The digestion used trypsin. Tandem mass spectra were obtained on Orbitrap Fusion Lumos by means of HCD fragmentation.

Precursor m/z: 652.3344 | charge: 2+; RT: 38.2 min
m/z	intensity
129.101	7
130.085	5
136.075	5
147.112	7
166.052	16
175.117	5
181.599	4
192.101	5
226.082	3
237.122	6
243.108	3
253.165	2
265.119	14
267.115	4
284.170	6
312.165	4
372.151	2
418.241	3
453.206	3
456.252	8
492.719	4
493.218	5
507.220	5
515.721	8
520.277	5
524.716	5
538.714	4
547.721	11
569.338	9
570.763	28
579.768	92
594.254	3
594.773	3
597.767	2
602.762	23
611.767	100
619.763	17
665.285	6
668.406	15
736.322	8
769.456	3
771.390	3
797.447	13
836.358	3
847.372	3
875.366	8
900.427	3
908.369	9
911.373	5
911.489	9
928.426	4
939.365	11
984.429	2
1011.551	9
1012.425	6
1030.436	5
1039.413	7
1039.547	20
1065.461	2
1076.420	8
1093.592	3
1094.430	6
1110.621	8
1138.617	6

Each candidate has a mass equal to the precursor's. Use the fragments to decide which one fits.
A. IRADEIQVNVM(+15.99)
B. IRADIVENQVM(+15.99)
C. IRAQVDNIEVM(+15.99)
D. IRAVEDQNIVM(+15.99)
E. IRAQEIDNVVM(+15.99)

Best fit: B
Number of matched b and y ions: 6 for A, 11 for B, 6 for C, 6 for D and 5 for E.

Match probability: 0.99
Peak annotations:
* 1039.547 = b9
* 166.052 = y1
* 668.406 = b6
* 265.119 = y2
* 797.447 = b7
* 1011.551 = a9
* 911.489 = b8
* 569.338 = b5
* 1110.621 = a10
* 456.252 = b4
* 1138.617 = b10
* 507.220 = y4
* 520.277 = b9²⁺
* 769.456 = a7
* 253.165 = b2-NH3